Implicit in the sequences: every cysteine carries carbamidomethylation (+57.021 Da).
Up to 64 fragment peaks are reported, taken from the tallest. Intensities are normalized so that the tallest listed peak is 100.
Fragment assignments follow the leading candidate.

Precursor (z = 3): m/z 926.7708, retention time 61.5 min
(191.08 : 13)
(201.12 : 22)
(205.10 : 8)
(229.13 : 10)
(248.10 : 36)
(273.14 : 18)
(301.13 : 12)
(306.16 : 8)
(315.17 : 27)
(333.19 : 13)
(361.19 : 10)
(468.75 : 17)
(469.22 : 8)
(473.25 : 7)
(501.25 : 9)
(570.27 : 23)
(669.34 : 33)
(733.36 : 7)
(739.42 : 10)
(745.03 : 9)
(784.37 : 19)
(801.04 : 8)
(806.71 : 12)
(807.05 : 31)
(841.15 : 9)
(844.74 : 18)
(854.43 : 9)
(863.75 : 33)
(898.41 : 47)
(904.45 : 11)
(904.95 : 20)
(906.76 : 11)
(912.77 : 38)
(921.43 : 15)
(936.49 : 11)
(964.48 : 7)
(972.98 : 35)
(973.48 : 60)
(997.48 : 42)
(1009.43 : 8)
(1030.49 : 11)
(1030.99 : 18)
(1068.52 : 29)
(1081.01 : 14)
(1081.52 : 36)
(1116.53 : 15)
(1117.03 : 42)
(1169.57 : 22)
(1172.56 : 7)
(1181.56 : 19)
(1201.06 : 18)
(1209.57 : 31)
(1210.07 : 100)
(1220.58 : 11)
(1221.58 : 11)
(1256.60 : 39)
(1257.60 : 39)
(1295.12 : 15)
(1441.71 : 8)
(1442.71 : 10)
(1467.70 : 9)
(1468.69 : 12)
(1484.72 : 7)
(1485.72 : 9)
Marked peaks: y7 936.49 | y7²⁺ 468.75 | y15²⁺ 904.45 | y16²⁺ 972.98 | y17²⁺ 1030.49 | y18²⁺ 1081.01 | y19²⁺ 1116.53 | y21²⁺ 1209.57 | y21³⁺ 806.71 | b1 191.08 | b2 248.10 | b3 361.19 | y21-NH3²⁺ 1201.06 | y22-NH3²⁺ 1257.60 | a3 333.19 | y21³⁺+i 807.05 | y15²⁺+i 904.95 | y16²⁺+i 973.48 | y17²⁺+i 1030.99
Suggested sequence: [Carbamyl]-FGIGEATDHTLEEVGQDFEVTRER 40%

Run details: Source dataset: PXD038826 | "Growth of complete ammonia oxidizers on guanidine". The sample originates from Candidatus Nitrospira inopinata. Proteolysis: trypsin. Instrument: Q Exactive HF; fragmentation: HCD.